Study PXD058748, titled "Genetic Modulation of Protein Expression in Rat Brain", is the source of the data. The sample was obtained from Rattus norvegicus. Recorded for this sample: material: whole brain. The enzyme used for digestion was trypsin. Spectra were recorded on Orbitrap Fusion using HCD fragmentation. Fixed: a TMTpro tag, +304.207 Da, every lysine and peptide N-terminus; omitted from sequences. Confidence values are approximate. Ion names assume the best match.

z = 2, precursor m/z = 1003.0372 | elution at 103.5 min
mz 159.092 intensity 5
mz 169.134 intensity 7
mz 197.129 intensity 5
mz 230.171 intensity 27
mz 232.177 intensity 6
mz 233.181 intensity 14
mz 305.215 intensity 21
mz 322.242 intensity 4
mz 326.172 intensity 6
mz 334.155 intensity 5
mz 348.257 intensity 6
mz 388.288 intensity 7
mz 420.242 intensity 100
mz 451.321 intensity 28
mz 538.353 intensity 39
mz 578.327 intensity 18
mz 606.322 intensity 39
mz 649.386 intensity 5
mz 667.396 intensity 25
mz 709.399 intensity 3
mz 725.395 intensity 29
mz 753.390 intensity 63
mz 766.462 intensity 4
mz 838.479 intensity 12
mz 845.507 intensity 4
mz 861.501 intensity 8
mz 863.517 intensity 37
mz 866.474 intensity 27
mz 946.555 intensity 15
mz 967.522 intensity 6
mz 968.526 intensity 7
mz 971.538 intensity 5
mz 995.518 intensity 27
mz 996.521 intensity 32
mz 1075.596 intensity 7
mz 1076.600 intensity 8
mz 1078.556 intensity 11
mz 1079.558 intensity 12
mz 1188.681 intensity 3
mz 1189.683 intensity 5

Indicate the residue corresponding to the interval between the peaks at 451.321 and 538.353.
Taking the difference yields 87.032, in agreement with serine (S), residue mass 87.032.

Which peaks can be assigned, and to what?
159.092 = imm(W) | 169.134 = internal PV-CO | 197.129 = internal PV | 305.215 = cleaved tag | 326.172 = internal PVE | 334.155 = internal WF | 420.242 = b1 | 451.321 = y1 | 538.353 = y2 | 578.327 = a2 | 606.322 = b2 | 649.386 = y3-H2O | 667.396 = y3 | 725.395 = a3 | 753.390 = b3 | 766.462 = y4 | 838.479 = a4 | 845.507 = y5-H2O | 863.517 = y5 | 866.474 = b4 | 946.555 = y6-CH4SO | 967.522 = a5 | 968.526 = a5 iso1 | 995.518 = b5 | 996.521 = b5 iso1 | 1075.596 = y7-CH4SO | 1076.600 = y7-CH4SO iso1 | 1078.556 = b6-CH4SO | 1079.558 = b6-CH4SO iso1 | 1188.681 = y8-CH4SO | 1189.683 = y8-CH4SO iso1

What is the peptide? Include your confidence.
DWFIEM(ox)PVESK (99%)